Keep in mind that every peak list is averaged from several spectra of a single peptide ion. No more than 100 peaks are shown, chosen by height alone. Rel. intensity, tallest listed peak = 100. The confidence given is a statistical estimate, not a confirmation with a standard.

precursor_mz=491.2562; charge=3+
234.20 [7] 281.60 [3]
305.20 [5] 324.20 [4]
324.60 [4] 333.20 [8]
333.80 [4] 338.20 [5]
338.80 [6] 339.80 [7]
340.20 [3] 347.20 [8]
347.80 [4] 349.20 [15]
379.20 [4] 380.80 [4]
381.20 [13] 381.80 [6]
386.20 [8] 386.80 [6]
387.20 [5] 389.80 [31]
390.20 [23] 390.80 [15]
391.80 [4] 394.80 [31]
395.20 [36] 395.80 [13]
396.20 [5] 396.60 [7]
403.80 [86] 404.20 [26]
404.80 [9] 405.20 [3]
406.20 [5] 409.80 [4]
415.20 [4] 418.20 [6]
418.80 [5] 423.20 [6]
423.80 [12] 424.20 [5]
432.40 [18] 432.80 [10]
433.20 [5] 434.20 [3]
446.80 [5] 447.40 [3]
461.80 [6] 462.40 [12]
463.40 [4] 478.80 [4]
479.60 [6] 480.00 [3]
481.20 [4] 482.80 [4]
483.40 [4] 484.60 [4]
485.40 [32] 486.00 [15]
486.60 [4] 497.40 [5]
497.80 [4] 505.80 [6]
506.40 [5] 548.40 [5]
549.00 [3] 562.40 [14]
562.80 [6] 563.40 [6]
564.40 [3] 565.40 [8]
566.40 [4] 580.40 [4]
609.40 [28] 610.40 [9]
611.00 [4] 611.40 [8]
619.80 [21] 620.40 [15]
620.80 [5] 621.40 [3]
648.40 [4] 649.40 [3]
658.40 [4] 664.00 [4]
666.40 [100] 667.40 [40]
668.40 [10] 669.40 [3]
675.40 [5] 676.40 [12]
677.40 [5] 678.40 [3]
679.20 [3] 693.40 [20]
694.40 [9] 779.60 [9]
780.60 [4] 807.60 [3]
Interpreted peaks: 234.20: y2 | 349.20: y3 | 390.20: y7(2+) | 394.80: b7-H2O(2+) | 403.80: b7(2+) | 432.40: b8(2+) | 462.40: y4 | 463.40: y4 isotope | 485.40: prec-H2O(3+) | 562.40: b10(2+) | 580.40: b5 | 609.40: y5 | 610.40: y5 isotope | 619.80: b11(2+) | 666.40: y6 | 667.40: y6 isotope | 676.40: b6-NH3 | 677.40: b6-NH3 isotope | 693.40: b6 | 694.40: b6 isotope | 779.60: y7 | 780.60: y7 isotope
Leading candidate: QHQGEILGFLDSK [firm]
Mods: none; Molecular formula: C65H102N18O21; Matched intensity: 49%; Bond coverage: 7 of 12; Stretches of unproven order: Q1-E5, S12-K13

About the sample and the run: Biological source: Danio rerio. Ion dissociation was performed by CID. Low-resolution MS/MS; allow 0.5 m/z on fragment masses.